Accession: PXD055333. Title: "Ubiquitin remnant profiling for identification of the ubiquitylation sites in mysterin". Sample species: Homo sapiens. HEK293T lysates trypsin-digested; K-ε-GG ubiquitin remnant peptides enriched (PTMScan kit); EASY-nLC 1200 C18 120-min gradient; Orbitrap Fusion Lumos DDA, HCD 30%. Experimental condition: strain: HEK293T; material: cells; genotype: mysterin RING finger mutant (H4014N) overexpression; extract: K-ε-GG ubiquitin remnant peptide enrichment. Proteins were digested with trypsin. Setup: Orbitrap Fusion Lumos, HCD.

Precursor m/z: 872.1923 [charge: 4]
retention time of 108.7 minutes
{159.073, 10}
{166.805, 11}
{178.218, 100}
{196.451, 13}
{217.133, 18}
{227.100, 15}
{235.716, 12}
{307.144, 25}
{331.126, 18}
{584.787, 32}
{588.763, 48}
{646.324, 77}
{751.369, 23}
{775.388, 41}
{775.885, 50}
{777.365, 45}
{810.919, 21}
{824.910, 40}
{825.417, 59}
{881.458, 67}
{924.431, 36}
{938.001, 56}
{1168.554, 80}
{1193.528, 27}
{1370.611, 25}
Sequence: NHELSGLNK(gg)EELAVLLLQSDPFFMPEIC(cam)K
Confidence: 90%
PTMs: a diglycine remnant of ubiquitin on K9 and carbamidomethylation on C28; Molecular formula: C155H245N39O48S2; Mass error: +0.9 ppm; Share of listed intensity explained: 71%; Backbone bonds with an ion: 11 of 28; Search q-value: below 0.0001; Source protein: Zinc finger CCCH-type antiviral protein 1 (ZC3HAV1, Q7Z2W4); Location: 123-151
Peak labels:
* 307.14 = y2
* 331.13 = internal-QSD
* 584.79 = y9²⁺
* 646.32 = y5
* 751.37 = b7
* 775.39 = b13²⁺
* 775.89 = b13²⁺ isotope
* 777.37 = y6
* 824.91 = b14²⁺
* 825.42 = b14²⁺ isotope
* 881.46 = b15²⁺
* 924.43 = y7
* 938.00 = b16²⁺
* 1168.55 = y9
* 1370.61 = y11